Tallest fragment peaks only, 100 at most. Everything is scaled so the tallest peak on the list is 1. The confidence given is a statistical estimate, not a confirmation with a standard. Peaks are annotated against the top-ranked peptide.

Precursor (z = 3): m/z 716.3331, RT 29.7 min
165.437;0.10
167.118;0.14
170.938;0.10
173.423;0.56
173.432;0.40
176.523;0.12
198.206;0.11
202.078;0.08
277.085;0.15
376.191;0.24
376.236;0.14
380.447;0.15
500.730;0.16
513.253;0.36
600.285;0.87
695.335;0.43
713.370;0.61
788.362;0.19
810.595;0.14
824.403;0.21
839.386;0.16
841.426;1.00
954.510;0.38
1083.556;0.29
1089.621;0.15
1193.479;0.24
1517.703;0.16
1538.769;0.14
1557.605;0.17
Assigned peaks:
mz,ion
376.191,y3+
513.253,y4+
600.285,y5+
713.370,y6+
841.426,y7+
954.510,y8+
1083.556,y9+
788.362,b7+
1193.479,b10+
824.403,y7-NH3+
277.085,int(EM[Oxidation])
Possible sequences:
  KMEGDLNEM[Oxidation]EIQLSHSNR - 65%
  KM[Oxidation]EGDLNEMEIQLSHSNR - 25%
Too few site-determining ions to place the modification firmly.

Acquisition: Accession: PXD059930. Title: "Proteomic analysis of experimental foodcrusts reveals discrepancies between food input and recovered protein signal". The protease here was trypsin. Instrument and fragmentation method: Orbitrap Fusion, HCD.